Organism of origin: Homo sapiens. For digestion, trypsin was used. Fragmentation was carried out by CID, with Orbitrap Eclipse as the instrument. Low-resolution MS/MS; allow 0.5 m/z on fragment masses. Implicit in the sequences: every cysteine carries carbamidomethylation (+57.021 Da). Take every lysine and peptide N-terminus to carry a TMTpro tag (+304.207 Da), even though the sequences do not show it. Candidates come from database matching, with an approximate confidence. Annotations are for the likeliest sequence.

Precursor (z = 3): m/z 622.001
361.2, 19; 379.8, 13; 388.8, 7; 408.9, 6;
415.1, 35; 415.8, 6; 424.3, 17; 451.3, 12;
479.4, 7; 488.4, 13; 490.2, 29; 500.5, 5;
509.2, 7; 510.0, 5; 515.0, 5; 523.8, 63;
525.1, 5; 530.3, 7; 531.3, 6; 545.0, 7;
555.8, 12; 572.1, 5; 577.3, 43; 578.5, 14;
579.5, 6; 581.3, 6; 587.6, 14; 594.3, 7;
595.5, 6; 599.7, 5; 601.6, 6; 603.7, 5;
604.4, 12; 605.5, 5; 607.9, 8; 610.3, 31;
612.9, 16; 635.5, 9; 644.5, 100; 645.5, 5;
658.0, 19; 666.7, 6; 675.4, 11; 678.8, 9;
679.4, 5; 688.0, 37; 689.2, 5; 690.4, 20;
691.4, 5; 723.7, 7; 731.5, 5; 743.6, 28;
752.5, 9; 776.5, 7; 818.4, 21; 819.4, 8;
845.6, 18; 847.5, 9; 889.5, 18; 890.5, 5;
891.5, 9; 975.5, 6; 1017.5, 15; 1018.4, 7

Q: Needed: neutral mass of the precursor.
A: Using (m/z − 1.00728) × 3, the mass is 1862.981 Da.

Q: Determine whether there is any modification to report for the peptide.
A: None.

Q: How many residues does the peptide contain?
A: It contains 13 residues.

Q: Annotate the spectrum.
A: y2 +WR = 361.2, y3 +E = 490.2, y4 +S = 577.3, y5 +L = 690.4, y6 +Q = 818.4, y7 +A = 889.5, y8 +Q = 1017.5, y8^2 = 509.2, y9^2 +A = 545.0, b3 +ELQ = 675.4, b4 +T = 776.5, b5 +A = 847.5, b5^2 = 424.3, b6 +Q = 975.5, b6^2 = 488.4, b7^2 +A = 523.8, b9^2 +QL = 644.5, b10^2 +S = 688.0, b11^2 +E = 752.5, b12^2 +W = 845.6, b9-H2O^2 = 635.5, b11-H2O^2 = 743.6, y5 13C = 691.4, y6 13C = 819.4, y7 13C = 890.5, y8 13C = 1018.4

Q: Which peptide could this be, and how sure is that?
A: ELQTAQAQLSEWR
Confidence in the match: confident

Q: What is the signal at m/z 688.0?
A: The ion at m/z 688.0 is b10^2, corresponding to the first 10 residues (ELQTAQAQLS), charge 2+.

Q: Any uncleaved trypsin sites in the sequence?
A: Count: 0.

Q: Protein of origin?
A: Myosin-14 (MYH14, Q7Z406), residues 1382 to 1394.